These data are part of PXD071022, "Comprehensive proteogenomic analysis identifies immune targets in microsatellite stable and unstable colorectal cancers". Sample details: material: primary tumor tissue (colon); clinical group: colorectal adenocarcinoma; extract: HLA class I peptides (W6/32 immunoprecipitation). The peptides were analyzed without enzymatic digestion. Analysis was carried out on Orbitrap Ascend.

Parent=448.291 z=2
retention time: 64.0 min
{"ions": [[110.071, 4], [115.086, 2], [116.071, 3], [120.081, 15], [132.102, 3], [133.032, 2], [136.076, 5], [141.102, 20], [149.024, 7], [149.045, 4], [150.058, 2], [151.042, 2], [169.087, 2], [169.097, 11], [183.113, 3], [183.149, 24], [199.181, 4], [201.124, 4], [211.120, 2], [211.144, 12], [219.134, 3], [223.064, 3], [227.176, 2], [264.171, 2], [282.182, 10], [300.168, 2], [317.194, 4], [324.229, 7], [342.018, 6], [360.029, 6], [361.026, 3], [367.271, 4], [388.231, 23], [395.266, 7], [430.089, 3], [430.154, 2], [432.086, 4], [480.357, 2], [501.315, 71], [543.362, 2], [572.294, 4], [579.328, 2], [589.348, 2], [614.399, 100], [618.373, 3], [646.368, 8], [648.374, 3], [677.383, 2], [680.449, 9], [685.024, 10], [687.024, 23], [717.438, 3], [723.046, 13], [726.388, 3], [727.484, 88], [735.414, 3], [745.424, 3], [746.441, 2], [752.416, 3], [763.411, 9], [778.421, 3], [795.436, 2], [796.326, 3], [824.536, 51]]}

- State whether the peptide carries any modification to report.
  No, none.

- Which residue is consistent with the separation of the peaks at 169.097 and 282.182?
  That is a gap of 113.085, so it matches leucine or isoleucine (L/I) (residue mass 113.084).

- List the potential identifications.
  {"APLLLARAA": "confident, 99%"}

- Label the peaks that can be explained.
  m/z 614.399: y6
m/z 727.484: y7
m/z 501.315: y5
m/z 824.536: y8
m/z 183.149: internal PL-CO
m/z 388.231: y4
m/z 141.102: a2
m/z 211.144: internal PL
m/z 169.097: b2
m/z 282.182: b3
m/z 324.229: internal PLL
m/z 395.266: b4
m/z 199.181: internal LL-CO
m/z 367.271: a4
m/z 317.194: y3
m/z 264.171: b3-H2O
m/z 227.176: internal LL
m/z 300.168: y3-NH3

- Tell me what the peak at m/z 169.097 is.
  That peak, m/z 169.097, is b2: the first 2 residues (AP), charge 1+.

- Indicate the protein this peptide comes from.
  Prostatic acid phosphatase (ACP3, P15309), residues 4 to 12.

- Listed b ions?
  b2, b3 and b4.